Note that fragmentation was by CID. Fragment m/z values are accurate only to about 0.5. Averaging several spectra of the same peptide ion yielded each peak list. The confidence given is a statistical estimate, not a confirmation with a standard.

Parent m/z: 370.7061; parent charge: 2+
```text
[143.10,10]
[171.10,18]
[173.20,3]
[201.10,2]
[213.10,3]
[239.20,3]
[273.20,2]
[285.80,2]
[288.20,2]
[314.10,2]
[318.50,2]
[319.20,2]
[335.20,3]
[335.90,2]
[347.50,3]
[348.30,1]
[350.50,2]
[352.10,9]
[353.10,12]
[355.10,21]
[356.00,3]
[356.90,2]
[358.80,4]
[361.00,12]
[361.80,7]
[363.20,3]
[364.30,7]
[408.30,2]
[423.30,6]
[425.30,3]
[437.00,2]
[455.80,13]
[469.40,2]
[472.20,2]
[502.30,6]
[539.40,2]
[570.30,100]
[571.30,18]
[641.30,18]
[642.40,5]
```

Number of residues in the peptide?
7 residues.

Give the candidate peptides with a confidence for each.
1. VANHTAK	85%

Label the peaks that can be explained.
143.10 (a_2), 171.10 (b_2), 285.80 (y_5++), 319.20 (y_3), 570.30 (y_5), 571.30 (y_5 13C), 641.30 (y_6), 642.40 (y_6 13C)

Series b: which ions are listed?
b2.